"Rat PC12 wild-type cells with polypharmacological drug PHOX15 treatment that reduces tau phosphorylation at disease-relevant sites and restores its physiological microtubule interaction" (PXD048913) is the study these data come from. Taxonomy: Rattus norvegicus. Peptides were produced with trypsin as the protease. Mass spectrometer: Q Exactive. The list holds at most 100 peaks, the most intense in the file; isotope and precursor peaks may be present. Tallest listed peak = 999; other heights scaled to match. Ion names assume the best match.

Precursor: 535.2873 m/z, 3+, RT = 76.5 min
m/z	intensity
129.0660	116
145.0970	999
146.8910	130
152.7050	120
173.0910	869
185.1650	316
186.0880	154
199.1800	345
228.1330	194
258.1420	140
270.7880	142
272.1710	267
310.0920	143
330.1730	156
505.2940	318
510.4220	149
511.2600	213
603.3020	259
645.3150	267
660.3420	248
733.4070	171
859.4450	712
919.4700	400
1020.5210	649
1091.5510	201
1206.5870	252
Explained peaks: 505.2940 (y4); 733.4070 (y6); 919.4700 (y8); 1020.5210 (y9); 1091.5510 (y10); 603.3020 (y11^2+); 173.0910 (b2); 145.0970 (a2); 186.0880 (int NA); 228.1330 (int IN)
Top hit: TALINATGEEVAMRK (confidence 99%)
Elemental formula: C67H118N20O23S
Monoisotopic mass: 1602.8399 Da
Mass error: +0.1 ppm
Neutral mass: 1602.840 Da